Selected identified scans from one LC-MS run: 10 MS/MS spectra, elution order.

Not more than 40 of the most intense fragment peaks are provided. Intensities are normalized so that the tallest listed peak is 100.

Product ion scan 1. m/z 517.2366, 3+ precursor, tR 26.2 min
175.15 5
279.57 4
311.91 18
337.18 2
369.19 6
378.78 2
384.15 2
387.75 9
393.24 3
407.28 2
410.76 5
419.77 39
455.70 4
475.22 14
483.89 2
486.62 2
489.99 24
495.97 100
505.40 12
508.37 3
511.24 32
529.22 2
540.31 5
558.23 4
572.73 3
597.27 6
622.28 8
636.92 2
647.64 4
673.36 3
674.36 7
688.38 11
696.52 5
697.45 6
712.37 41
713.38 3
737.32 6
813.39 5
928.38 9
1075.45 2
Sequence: [+229.1629]-YFGDTDM[+15.9949]YHR
Match probability: 0.99
Mods: a TMT 6/10/11-plex tag on the N-terminus and oxidation on M7
Theoretical neutral mass: 1548.6870 Da
Matched intensity: 56%
Species: Homo sapiens
Order taken from the database: Y8-H9
Fragment ions: b4 712.37, y6 2+ 419.77, p-H2O 3+ 511.24, y4 2+ 311.91, y3 475.22, y8 2+ 505.40, b9 2+ 688.38, b6 928.38, y4 622.28, b3 597.27, y5 2+ 369.19, y5 737.32, b2 540.31, b5 813.39, y1 175.15, y6-H2O 2+ 410.76, b6-H2O 2+ 455.70, b1 393.24, b4 iso1 713.38, b7 1075.45, b7-H2O 2+ 529.22, b5 2+ 407.28

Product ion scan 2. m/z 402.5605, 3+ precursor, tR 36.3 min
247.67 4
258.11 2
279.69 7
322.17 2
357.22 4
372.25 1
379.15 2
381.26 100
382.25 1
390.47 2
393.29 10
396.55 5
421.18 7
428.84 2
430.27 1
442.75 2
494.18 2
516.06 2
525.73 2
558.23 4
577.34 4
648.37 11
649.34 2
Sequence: [+229.1629]-LSFAHVM[+15.9949]R
Match probability: 0.99
Mods: a TMT 6/10/11-plex tag on the N-terminus and oxidation on M7
Theoretical neutral mass: 1204.6590 Da
Matched intensity: 30%
Species: Homo sapiens
Order taken from the database: L1-S2, M7-R8
Fragment ions: b4 648.37, b5 2+ 393.29, y3 421.18, y4 2+ 279.69, p-H2O 3+ 396.55, b3 577.34, y4 558.23, b6 2+ 442.75, b4 iso1 649.34, b2 430.27

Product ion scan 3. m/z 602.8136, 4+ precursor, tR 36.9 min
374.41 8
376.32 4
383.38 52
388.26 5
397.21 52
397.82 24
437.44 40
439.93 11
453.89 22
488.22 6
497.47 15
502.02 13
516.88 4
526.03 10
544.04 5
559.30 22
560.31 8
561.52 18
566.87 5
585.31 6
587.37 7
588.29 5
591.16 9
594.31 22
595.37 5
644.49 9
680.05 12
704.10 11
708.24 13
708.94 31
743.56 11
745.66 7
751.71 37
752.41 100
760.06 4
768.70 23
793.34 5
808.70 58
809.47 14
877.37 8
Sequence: [+229.1629]-SQGGPHLSGAVGEEIRPSMNR
Match probability: 0.99
Mods: a TMT 6/10/11-plex tag on the N-terminus
Theoretical neutral mass: 2407.2229 Da
Matched intensity: 50%
Species: Homo sapiens
Order taken from the database: S1-G4, V11-E13, I15-R21
Fragment ions: y15 2+ 808.70, b6 2+ or y10 3+ 397.21, y7 2+ 437.44, y14 2+ 751.71, b14 2+ 768.70, b4 559.30, b7 2+ or y12 3+ 453.89, b10 2+ 561.52, b8 2+ 497.47, y13 2+ 708.24, y12 2+ 680.05, b13 2+ 704.10, b9 2+ 526.03, y11 2+ 644.49, y16 2+ 877.37, b4 iso1 560.31, b6 793.34

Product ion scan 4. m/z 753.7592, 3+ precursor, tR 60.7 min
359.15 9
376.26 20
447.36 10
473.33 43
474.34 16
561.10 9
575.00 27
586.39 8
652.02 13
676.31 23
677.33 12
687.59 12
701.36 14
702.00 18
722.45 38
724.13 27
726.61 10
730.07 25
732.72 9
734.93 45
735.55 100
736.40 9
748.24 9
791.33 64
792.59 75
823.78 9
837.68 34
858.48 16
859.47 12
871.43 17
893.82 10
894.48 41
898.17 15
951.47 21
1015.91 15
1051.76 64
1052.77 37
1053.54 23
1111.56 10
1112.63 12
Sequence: [+229.1629]-EAMDDK[+229.1629]PGVSGQLPK[+229.1629]
Match probability: 0.99
Mods: a TMT 6/10/11-plex tag on the N-terminus, a TMT 6/10/11-plex tag on K6 and a TMT 6/10/11-plex tag on K15
Theoretical neutral mass: 2258.2549 Da
Matched intensity: 47%
Species: Homo sapiens
Order taken from the database: A2-D4, P7-G8, S10-Q12
Fragment ions: y11 2+ 792.59, b5 791.33, y10 2+ 734.93, y2 473.33, b12 2+ 837.68, b6 2+ 575.00, b4 676.31, y14 2+ 951.47, y1 376.26, y6 858.48, y2 iso1 474.34, b9 2+ 701.36, b8 2+ 652.02, b4 iso1 677.33, y9 1111.56, b13 2+ 893.82, b1 359.15, y3 586.39

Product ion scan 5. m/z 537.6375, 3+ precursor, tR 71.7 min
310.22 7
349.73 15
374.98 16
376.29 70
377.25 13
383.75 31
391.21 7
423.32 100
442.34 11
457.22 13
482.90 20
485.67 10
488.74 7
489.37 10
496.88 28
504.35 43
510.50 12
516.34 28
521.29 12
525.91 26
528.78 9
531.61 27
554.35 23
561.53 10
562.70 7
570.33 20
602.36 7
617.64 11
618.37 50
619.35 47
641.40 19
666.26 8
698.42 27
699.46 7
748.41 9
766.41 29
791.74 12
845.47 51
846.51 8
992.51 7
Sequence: [+229.1629]-VIQAGM[+15.9949]FDQK[+229.1629]
Match probability: 0.99
Mods: a TMT 6/10/11-plex tag on the N-terminus, oxidation on M6 and a TMT 6/10/11-plex tag on K10
Theoretical neutral mass: 1609.8904 Da
Matched intensity: 79%
Order taken from the database: V1-I2
Fragment ions: b6 2+ 423.32, y1 376.29, b6 845.47, b9 2+ 618.37, y3 619.35, y2 504.35, y4 2+ 383.75, y4 766.41, b7 2+ 496.88, b5 698.42, p-H2O 3+ 531.61, b8 2+ 554.35, b3 570.33, b4 641.40, b5 2+ 349.73, y5 2+ 457.22, y1 iso1 377.25, y7 2+ 521.29, b2 442.34, y6 2+ 485.67, y4-H2O 748.41, b6 iso1 846.51, y3 2+ 310.22, y3-NH3 602.36, b5 iso1 699.46, b7 992.51

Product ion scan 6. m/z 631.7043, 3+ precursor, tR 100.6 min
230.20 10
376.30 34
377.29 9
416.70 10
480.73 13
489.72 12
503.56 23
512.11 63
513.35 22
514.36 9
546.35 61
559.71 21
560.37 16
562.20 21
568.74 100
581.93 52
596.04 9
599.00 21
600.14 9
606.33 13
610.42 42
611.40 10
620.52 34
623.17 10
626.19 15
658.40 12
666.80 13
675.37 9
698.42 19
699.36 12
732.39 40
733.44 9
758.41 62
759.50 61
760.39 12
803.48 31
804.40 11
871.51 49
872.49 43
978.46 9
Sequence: [+229.1629]-NLVSDIPNLANHK[+229.1629]
Match probability: 0.99
Mods: a TMT 6/10/11-plex tag on the N-terminus and a TMT 6/10/11-plex tag on K13
Theoretical neutral mass: 1892.0885 Da
Matched intensity: 36%
Species: Homo sapiens
Order taken from the database: N1-D5, P7-L9, A10-N11
Fragment ions: y8 2+ 568.74, y7 2+ 512.11, b5 758.41, b6 871.51, y1 376.30, y2 513.35, y4 698.42, y2 iso1 514.36, y1 iso1 377.29

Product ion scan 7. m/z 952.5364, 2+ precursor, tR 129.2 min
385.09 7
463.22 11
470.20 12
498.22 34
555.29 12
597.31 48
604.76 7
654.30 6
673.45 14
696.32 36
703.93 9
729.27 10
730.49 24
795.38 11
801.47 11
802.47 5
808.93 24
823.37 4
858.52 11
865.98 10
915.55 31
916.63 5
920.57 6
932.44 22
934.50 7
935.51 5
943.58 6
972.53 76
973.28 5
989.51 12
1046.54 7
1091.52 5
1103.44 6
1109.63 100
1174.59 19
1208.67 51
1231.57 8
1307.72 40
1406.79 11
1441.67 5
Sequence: [+42.0106]-MNPIVVVHGGGAGPISK[+229.1629]
Match probability: 0.99
Mods: acetylation on the N-terminus and a TMT 6/10/11-plex tag on K17
Theoretical neutral mass: 1903.0552 Da
Matched intensity: 95%
Species: Homo sapiens
Order taken from the database: P14-I15, S16-K17
Fragment ions: y10 1109.63, y9 972.53, y11 1208.67, b5 597.31, y12 1307.72, b6 696.32, b4 498.22, y8 915.55, y15 2+ 808.93, y5 730.49, b8 932.44, b12 1174.59, y4 673.45, b9 989.51, a4 470.20, y10 2+ 555.29, y7 858.52, y2 463.22, y6 801.47, y13 1406.79, b7 795.38, y16 2+ 865.98, y13 2+ 703.93, b13 1231.57, b3 385.09, b10 1046.54, y11 2+ 604.76, p-H2O 2+ 943.58, y12 2+ 654.30, b11 1103.44, b15 1441.67, y6 iso1 802.47, y8 iso1 916.63, y10-H2O 1091.52

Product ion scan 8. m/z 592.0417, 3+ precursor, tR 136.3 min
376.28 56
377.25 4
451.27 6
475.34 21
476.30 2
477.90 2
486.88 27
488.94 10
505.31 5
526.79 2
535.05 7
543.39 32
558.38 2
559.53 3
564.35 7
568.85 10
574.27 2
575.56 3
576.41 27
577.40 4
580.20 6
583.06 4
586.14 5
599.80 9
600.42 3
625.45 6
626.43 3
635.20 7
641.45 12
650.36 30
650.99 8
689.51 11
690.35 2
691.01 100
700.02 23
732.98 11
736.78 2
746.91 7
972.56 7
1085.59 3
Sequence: [+229.1629]-TVLTQEAIITVK[+229.1629]
Match probability: 0.99
Mods: a TMT 6/10/11-plex tag on the N-terminus and a TMT 6/10/11-plex tag on K12
Theoretical neutral mass: 1773.1017 Da
Matched intensity: 78%
Order taken from the database: T1-E6
Fragment ions: b11-H2O 2+ 691.01, y1 376.28, b3 or b8 2+ 543.39, b10 2+ 650.36, b7 2+ 486.88, y3 576.41, b11 2+ 700.02, y2 475.34, b10-H2O 2+ 641.45, y4 689.51, b9 2+ 599.80, b7 972.56, b6 2+ 451.27, y3 iso1 577.40, y1 iso1 377.25, b8 1085.59, y3-H2O 558.38, b7-H2O 2+ 477.90, y4 iso1 690.35, y2 iso1 476.30

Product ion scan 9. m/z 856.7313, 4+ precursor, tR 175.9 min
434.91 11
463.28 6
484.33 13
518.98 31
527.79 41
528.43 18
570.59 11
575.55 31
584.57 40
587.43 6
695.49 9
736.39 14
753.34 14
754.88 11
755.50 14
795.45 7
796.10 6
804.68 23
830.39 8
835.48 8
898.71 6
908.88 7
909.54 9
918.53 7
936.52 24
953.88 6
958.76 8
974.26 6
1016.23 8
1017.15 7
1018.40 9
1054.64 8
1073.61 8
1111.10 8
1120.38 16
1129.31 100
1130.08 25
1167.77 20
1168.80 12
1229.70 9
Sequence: [+229.1629]-K[+229.1629]PALVSIPEDVVQAEAGGMHTVC[+57.0215]LSK[+229.1629]
Match probability: 0.99
Mods: a TMT 6/10/11-plex tag on the N-terminus, a TMT 6/10/11-plex tag on K1, carbamidomethylation on C23 and a TMT 6/10/11-plex tag on K26
Theoretical neutral mass: 3422.8874 Da
Matched intensity: 80%
Species: Homo sapiens
Order taken from the database: P2-A3, P8-E9, V12-Q13, A16-G18, C23-L24, S25-K26
Fragment ions: y19 2+ 1129.31, b6 2+ 527.79, b7 2+ 584.57, b6-H2O 2+ 518.98, b7-H2O 2+ 575.55, y6 936.52, b11 2+ 804.68, b7 1167.77, y4 736.39, b3 755.50, y19 3+ 753.34, b5 2+ 484.33, b7 iso1 1168.80, b10 2+ 754.88, b4 2+ 434.91, y11 2+ 695.49, b15 2+ 1018.40, b20 3+ 830.39, y5 835.48, y7 1073.61, y17 2+ 1016.23, b18 2+ 1111.10, b6 1054.64, y16 2+ 958.76, y13 2+ 795.45, b14 2+ 953.88, b1 587.43, y2 463.28

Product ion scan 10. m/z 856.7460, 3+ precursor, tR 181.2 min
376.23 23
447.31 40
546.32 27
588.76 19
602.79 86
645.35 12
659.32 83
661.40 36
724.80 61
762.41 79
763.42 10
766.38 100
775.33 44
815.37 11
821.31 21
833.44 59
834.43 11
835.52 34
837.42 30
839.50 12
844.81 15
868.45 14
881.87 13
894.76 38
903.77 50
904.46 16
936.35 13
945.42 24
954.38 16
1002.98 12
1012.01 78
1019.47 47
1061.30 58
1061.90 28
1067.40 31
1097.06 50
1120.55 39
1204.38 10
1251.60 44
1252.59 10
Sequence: [+229.1629]-SEEMDMDHIMTWATDVAK[+229.1629]
Match probability: 0.99
Mods: a TMT 6/10/11-plex tag on the N-terminus and a TMT 6/10/11-plex tag on K18
Theoretical neutral mass: 2567.2112 Da
Matched intensity: 84%
Species: Homo sapiens
Order taken from the database: S1-D5, M6-D7
Fragment ions: b11-H2O 2+ 766.38, b8 2+ 602.79, b9 2+ 659.32, y5 762.41, b15 2+ 1012.01, b10 2+ 724.80, y6 833.44, b16 2+ 1061.30, b13 2+ 903.77, b17 2+ 1097.06, y7 1019.47, y9 1251.60, b11 2+ 775.33, y2 447.31, y8 1120.55, y4 661.40, b7 1067.40, y3 546.32, b14-H2O 2+ 945.42, y1 376.23, b5 821.31, b14 2+ 954.38, b12 2+ 868.45, b15-H2O 2+ 1002.98, y6-H2O 815.37, y6 iso1 834.43, b8 1204.38, y9 iso1 1252.59, y5 iso1 763.42

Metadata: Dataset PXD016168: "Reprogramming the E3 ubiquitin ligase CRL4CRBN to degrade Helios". In terms of species, the sample is from Homo sapiens. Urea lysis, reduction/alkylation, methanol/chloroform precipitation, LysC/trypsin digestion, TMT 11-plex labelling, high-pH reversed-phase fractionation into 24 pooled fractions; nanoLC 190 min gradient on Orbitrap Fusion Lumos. Recorded for this sample: run type: fraction series; strain: Jurkat; material: cells; health: T-cell acute lymphoblastic leukemia cell line; time: 4 hours; tmt channels: vehicle (DMSO) x3, ALV1 1 µM, ALV2 1 µM; fraction: 4. Protein cleavage by trypsin. These are CID spectra acquired on Orbitrap Fusion Lumos. Fragment tolerance: 0.5 m/z.